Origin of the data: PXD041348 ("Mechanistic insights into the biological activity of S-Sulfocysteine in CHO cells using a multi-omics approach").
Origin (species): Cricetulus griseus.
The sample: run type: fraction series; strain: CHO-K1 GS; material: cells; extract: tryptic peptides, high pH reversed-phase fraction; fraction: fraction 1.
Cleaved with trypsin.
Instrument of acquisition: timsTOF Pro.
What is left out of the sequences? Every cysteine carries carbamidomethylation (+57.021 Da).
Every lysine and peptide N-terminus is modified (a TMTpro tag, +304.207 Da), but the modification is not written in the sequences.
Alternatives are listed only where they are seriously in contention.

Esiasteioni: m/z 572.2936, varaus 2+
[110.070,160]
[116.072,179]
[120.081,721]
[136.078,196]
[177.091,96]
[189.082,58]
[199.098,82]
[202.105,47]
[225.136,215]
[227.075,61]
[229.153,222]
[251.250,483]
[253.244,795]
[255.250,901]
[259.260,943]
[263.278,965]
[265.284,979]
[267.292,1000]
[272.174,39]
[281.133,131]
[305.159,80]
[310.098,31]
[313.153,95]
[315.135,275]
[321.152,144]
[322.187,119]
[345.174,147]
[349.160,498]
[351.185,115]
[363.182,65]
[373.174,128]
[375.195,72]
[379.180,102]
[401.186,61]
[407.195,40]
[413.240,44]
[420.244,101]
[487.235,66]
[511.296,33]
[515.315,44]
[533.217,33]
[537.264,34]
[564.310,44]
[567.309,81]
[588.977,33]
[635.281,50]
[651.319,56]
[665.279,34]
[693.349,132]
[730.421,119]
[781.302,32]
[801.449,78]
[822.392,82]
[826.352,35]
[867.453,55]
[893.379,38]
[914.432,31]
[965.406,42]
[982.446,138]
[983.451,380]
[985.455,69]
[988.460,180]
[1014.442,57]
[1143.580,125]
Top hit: GMAEEFR (prob. 0.40)
Observed mass: 1142.573 Da
Annotated peaks: immonium F = 120.081, y2-17 = 305.159, y2 = 322.187, b3 = 564.310, y5 = 651.319, b4 = 693.349, b5 = 822.392